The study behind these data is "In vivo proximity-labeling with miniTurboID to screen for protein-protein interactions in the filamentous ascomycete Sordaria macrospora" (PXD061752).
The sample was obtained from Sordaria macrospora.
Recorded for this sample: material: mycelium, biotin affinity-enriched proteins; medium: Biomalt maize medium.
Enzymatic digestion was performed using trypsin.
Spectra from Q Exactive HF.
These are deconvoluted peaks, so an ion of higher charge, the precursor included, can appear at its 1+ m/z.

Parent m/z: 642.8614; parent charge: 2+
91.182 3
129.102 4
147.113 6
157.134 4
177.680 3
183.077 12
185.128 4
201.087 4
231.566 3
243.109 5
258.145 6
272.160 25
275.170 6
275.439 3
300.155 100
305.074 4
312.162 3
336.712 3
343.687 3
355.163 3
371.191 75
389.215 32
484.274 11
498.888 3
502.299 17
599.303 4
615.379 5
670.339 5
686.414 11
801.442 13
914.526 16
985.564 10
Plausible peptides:
- [Formyl]-TAVALDAILNQK (fairly confident, 90%)
Mods: formylation on the N-terminus | Formula: C56H97N15O19 | Monoisotopic mass: 1283.7085 Da | Mass error: -0.2 ppm | Intensity explained: 93% | Bond coverage: 10 of 11 | Protein's organism: Sordaria macrospora
Annotated peaks: 129.102 = y1-H2O, 147.113 = y1, 157.134 = int. AL-CO, 183.077 = b2-H2O, 185.128 = int. AL, 201.087 = b2, 243.109 = int. NQ, 258.145 = y2-NH3, 272.160 = a3, 275.170 = y2, 300.155 = b3, 371.191 = b4, 389.215 = y3, 484.274 = b5, 502.299 = y4, 599.303 = b6, 615.379 = y5, 670.339 = b7, 686.414 = y6, 801.442 = y7, 914.526 = y8, 985.564 = y9